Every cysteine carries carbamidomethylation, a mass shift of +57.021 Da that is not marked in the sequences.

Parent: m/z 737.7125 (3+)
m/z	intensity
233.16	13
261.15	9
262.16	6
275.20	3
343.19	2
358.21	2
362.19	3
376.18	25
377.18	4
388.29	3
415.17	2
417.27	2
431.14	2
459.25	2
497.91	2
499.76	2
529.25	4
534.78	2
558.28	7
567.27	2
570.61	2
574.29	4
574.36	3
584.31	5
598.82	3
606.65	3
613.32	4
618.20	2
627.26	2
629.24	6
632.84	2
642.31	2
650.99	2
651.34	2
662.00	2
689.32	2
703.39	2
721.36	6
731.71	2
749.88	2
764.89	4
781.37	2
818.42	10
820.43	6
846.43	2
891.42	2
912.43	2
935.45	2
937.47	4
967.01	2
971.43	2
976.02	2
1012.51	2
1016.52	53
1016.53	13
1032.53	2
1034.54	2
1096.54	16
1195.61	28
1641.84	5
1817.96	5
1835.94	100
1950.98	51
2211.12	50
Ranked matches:
  FLDPPLHEFVPTDEADIKK, very high
Calculated mass: 2210.1259 Da
Intensity explained: 70%
Peak labels: y16 1835.94, y17 1950.98, precursor 2211.12, b10 1195.61, b3 376.18, b9 1096.54, y9 1016.53, a2 233.16, y7 818.42, int PTDEAD 629.24, int PPLHEF 721.36, b7 820.43, y16-18 1817.96, y14 1641.84, y13^2+ 764.89, int PPLHE 574.29, y3 388.29, y2 275.20, y5 574.36, y9-18^2+ 499.76, y6-18^2+ 343.19, b16^2+ 912.43, int DEAD 431.14, precursor-18^3+ 731.71, y17-18^2+ 967.01, y6 703.39, y18^2+ 1032.53

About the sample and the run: Proteins were subjected to digestion with trypsin.